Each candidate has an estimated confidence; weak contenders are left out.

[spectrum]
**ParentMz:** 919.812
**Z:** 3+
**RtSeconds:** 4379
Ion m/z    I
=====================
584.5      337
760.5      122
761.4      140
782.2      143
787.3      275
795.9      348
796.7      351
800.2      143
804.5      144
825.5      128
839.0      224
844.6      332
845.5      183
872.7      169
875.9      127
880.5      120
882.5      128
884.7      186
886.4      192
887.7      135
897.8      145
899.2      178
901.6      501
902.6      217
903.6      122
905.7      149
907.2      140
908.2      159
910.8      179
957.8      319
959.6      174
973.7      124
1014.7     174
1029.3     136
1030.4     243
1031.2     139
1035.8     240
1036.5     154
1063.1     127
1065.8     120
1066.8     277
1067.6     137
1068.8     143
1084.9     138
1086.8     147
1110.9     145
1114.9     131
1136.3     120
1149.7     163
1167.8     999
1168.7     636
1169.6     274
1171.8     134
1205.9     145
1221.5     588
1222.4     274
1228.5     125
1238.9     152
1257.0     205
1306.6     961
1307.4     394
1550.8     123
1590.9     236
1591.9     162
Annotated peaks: y11(2+) or b6-H2O 584.5 | b14(2+) 760.5 | b15(2+) 795.9 | y8 844.6 | y8 13C 845.5 | y9 or b18(2+) 957.8 | b21(2+) 1136.3 | y11-H2O 1149.7 | y11 1167.8 | y11 13C 1168.7 | b22(2+) 1171.8 | b23(2+) 1221.5 | y12 1238.9 | b24(2+) 1257.0 | b25(2+) 1306.6 | b15 1590.9 | b15 13C 1591.9
Leading candidate: ASFKPAEDSC[+57.0215]ALELAPILDNQAVAVK
ID confidence: highly likely
Modified residues: carbamidomethylation on C10 | Calculated mass: 2756.4055 Da | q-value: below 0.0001 | Protein: Podocalyxin (Podxl, Q9WTQ2) | Protein's organism: Rattus norvegicus

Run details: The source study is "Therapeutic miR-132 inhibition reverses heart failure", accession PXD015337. Organism(s): Rattus norvegicus. Experimental condition: material: neonatal rat cardiomyocytes, membrane protein fraction. Protein cleavage by trypsin. Instrument: Orbitrap Fusion Lumos. Low-resolution MS/MS; allow 0.5 m/z on fragment masses.